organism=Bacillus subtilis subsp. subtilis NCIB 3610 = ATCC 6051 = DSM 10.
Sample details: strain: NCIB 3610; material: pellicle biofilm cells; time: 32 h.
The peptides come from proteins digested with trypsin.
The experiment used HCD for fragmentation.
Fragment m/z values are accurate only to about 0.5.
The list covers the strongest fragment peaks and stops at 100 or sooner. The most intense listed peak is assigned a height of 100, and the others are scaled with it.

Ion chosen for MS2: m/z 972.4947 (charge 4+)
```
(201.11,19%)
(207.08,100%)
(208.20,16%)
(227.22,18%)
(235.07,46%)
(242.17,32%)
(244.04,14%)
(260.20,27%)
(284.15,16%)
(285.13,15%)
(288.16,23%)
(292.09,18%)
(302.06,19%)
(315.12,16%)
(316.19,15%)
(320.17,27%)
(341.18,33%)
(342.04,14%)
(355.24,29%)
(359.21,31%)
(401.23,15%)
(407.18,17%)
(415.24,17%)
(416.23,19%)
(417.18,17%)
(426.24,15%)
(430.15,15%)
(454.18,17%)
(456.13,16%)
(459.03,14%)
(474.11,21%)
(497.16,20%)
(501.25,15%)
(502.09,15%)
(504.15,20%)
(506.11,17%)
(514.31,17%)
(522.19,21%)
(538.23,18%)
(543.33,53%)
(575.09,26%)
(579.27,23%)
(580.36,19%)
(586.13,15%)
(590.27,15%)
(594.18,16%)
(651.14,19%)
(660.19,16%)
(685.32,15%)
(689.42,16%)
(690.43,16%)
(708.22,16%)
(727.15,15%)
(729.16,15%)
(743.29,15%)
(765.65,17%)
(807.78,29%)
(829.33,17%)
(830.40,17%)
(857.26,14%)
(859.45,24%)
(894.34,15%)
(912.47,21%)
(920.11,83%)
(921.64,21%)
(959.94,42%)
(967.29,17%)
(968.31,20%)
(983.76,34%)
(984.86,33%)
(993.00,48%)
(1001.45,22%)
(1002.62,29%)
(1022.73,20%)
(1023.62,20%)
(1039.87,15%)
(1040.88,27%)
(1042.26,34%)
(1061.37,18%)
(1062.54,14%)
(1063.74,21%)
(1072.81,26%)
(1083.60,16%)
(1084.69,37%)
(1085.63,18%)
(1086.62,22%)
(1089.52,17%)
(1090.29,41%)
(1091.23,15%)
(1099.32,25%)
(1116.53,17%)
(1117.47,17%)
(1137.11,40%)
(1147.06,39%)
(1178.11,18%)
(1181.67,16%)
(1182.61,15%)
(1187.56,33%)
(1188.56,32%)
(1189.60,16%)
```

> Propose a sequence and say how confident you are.
SFGDDADGFVDGEGVGAIVLKPLQQAIADGDHIYGVIK
Confidence in the match: 99%

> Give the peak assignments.
ion	m/z
a2+	207.08
b2+	235.07
y18++	983.76
y3-H2O+	341.18
y11+	1187.56
y2-H2O+	242.17
y3+	359.21
y2+	260.20
y5+	579.27
y9+	1001.45
b5+	522.19
b5-H2O+	504.15
y4+	416.23
b3+	292.09
y20++	1089.52
y10+	1116.53
b4+	407.18
y7+	829.33
y22++	1181.67
b7+	708.22
b9-H2O+	894.34

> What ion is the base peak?
The ion a2+ accounts for m/z 207.08: the first 2 residues (SF), charge 1+, minus CO.

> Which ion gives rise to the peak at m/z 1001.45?
m/z 1001.45 = y9+; the last 9 residues (GDHIYGVIK), charge 1+.